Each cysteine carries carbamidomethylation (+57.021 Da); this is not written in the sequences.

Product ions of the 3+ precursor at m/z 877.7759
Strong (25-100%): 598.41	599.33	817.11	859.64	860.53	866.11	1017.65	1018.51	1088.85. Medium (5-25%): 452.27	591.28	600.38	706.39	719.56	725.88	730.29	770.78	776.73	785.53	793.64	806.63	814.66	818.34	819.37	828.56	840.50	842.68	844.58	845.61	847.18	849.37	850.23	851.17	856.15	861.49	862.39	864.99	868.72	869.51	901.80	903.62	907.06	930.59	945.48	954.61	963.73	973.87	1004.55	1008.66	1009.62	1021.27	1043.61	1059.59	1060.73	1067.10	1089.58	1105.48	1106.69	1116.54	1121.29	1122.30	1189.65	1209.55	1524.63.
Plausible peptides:
1. VDKGVVPLAGTDGESTTQGLDSLSER - 0.90
Modifications: none | Error: +0.9 ppm | Share of listed intensity explained: 33% | Bond coverage: 9 of 25
Peak labels:
591.28,y5
598.41,b6
706.39,y6
814.66,b17^2
869.51,b18-18^2
907.06,b19^2
954.61,b20-18^2
963.73,b20^2
1004.55,y9
1017.65,y20^2
1021.27,b21^2
1067.10,y21^2
1105.48,y10
1116.54,y22^2
1121.29,b23^2
1189.65,y11-17
1209.55,b13 or y24^2

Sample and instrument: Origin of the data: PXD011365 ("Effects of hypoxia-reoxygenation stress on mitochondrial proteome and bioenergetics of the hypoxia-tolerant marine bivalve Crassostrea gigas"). Sample origin: Magallana gigas. Sample conditions: material: gill mitochondria; extract: phosphoprotein-enriched mitochondrial proteins. Peptides were generated by digestion with trypsin. Expect fragment mass errors of up to 0.5 m/z.